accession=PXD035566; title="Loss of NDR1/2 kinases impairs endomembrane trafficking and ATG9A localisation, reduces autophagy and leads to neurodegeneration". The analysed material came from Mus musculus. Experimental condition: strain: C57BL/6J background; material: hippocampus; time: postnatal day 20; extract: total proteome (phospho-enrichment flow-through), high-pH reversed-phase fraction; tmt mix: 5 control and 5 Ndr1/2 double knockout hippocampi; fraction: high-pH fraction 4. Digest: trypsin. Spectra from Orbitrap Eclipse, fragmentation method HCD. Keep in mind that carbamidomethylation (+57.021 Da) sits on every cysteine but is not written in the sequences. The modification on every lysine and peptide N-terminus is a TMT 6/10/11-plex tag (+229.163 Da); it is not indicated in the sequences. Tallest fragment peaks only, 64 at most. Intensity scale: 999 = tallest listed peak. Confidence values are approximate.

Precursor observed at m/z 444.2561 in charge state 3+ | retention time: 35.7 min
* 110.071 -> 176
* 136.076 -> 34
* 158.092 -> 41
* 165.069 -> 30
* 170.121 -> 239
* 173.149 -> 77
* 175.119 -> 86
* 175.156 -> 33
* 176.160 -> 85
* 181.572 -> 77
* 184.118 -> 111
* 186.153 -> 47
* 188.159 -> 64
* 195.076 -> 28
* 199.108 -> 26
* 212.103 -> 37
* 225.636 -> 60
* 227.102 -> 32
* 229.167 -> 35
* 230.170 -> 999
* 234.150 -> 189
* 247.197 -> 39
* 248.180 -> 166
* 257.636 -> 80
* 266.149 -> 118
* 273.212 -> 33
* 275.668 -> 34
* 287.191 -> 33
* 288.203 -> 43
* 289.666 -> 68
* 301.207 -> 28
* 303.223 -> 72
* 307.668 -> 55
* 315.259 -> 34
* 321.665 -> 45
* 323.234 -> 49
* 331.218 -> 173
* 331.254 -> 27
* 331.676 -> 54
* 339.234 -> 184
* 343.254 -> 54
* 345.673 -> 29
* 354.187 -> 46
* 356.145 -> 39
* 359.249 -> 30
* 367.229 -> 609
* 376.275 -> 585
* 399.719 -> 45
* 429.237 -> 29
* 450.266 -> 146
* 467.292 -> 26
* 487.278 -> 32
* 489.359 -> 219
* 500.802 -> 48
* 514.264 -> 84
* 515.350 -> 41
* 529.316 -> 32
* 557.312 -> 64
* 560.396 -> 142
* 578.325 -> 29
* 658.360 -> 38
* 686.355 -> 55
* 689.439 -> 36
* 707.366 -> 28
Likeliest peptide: HM[Oxidation]QEALK
Conf.: 99%
Alternatives: none found
Molecular formula: C52[13C]8H101N13[15N]2O16S | Monoisotopic mass: 1329.7481 Da | Share of listed intensity explained: 55% | Bond coverage: 6 of 6 | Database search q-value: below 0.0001 | Protein: Microtubule-associated protein 1A (Map1a, Q9QYR6) | Species: Mus musculus | Precursor neutral mass: 1329.746 Da
Ion assignments:
m/z 110.071: imm H
m/z 184.118: b1^2
m/z 230.170: intact tag
m/z 257.636: b2^2
m/z 321.665: b3^2
m/z 339.234: a1
m/z 359.249: y1-NH3
m/z 367.229: b1
m/z 376.275: y1
m/z 450.266: b2-CH4SO
m/z 489.359: y2
m/z 514.264: b2
m/z 560.396: y3
m/z 578.325: b3-CH4SO
m/z 689.439: y4
m/z 707.366: b4-CH4SO